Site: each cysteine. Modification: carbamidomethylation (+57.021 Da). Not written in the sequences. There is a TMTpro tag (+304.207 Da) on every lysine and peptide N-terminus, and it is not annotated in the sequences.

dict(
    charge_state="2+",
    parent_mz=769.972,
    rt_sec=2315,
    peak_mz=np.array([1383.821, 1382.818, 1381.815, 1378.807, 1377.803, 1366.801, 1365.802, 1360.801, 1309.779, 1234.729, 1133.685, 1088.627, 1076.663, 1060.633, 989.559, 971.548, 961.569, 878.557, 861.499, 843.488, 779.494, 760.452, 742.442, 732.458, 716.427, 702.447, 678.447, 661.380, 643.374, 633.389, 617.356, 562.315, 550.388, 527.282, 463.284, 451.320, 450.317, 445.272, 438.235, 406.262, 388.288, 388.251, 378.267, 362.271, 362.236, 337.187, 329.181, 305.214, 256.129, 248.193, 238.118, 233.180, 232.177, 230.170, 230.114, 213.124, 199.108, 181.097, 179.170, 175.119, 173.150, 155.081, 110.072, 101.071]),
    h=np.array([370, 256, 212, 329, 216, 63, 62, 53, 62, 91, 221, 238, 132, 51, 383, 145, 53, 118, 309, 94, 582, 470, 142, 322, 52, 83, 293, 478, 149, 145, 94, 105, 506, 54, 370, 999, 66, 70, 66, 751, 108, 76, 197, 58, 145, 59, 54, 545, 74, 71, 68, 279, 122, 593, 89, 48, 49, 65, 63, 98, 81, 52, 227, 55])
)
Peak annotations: 451.32 is y(1), 550.39 is y(2), 678.45 is y(3), 779.49 is y(4), 878.56 is y(5), 1076.66 is y(7), 1133.69 is y(8), 406.26 is b(1), 463.28 is b(2), 661.38 is b(4), 760.45 is b(5), 861.50 is b(6), 989.56 is b(7), 1088.63 is b(8), 445.27 is b(2)-H2O, 643.37 is b(4)-H2O, 742.44 is b(5)-H2O, 843.49 is b(6)-H2O, 971.55 is b(7)-H2O, 378.27 is a(1), 633.39 is a(4), 732.46 is a(5), 961.57 is a(7), 1060.63 is a(8), 155.08 is int. GP, 181.10 is int. PT-H2O, 199.11 is int. PT, 230.11 is int. TQ, 238.12 is int. GPT-H2O, 256.13 is int. GPT, 329.18 is int. VTQ, 527.28 is int. PTVTQ, 101.07 is immonium Q, 305.21 is cleaved tag
Top hit: TGPTVTQVK
Confidence: 0.99
Not ruled out: n/a
Elemental formula: C56[13C]14H121N13[15N]4O20; Calculated mass: 1537.9325 Da; Intensity explained: 66%; Bond coverage: 7 of 8; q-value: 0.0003; Taxon: Homo sapiens; Precursor neutral mass: 1537.929 Da

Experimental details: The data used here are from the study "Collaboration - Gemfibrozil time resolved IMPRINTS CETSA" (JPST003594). The sample was taken from Homo sapiens. Recorded for this sample: strain: PC3; fraction: 12. Protein digestion was performed with trypsin. The mass spectrometer used was Q Exactive, with HCD as the fragmentation method.